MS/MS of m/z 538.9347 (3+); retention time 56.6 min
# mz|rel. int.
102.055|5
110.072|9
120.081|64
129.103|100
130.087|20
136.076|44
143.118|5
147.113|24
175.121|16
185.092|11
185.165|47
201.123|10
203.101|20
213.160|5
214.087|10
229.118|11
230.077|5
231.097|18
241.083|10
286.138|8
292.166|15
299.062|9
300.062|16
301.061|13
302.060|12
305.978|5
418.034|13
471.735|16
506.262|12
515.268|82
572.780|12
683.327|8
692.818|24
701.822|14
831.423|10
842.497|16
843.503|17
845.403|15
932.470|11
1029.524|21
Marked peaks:
ion	m/z
y(1) +R	175.121
y(5)	831.423
y(6) +T	932.470
y(7) +P	1029.524
y(7) 2+	515.268
y(8) 2+ +D	572.780
y(10) 2+ +EE	701.822
b(2) +LV	213.160
b(6)	683.327
y(7)-H2O 2+	506.262
y(10)-H2O 2+	692.818
a(2)	185.165
internal VE-CO	201.123
internal VE	229.118
Imm-E	102.055
Imm-H	110.072
Imm-Y	136.076
Candidate peptides: {"LVEEDPTLH[+57.0215]WYR": 0.70, "another sequence or form": 0.30}

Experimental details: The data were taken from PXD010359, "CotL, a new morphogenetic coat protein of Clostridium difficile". In terms of species, the sample is from Clostridioides difficile 630. Recorded for this sample: strain: 630; material: spores; extract: total spore proteins, urea 8 M. Digest: trypsin. These are HCD spectra acquired on Q Exactive HF.